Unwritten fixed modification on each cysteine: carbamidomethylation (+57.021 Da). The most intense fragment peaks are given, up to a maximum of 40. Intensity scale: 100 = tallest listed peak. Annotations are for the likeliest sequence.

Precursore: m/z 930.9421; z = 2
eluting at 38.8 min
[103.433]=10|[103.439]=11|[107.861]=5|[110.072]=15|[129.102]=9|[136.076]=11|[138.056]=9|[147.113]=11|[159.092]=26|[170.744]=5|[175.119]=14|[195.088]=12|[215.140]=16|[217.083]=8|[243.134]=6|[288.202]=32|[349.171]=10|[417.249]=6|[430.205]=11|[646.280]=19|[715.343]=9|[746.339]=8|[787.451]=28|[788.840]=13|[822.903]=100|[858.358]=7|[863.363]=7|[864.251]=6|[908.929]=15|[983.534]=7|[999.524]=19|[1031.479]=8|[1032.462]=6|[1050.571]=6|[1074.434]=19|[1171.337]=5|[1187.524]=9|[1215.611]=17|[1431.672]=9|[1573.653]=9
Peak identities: 175.119 [y1], 288.202 [y2], 417.249 [y3], 787.451 [y6], 999.524 [y8], 1215.611 [y10], 1431.672 [y12], 822.903 [y14 2+], 217.083 [b2], 430.205 [b4], 646.280 [b6], 1074.434 [b10], 1187.524 [b11], 1573.653 [b14], 215.140 [internal EL-CO], 243.134 [internal EL], 159.092 [immonium W]
Top candidate: TDGRTDSEPDLWAELR [0.99]
Molecular formula: C78H121N23O30
Theoretical neutral mass: 1859.8650 Da
Precursor error: +2.5 ppm
Explained intensity: 63%
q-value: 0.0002
Precursor neutral mass: 1859.870 Da
Residues whose order the peaks leave open: T1-D2, G3-R4, T5-D6, S7-E8, P9-D10, W12-A13

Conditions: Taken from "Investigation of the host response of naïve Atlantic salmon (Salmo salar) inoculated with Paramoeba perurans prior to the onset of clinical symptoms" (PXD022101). Organism(s): Salmo salar. Digestion was done with trypsin. Fragmentation: HCD; instrument: Q Exactive.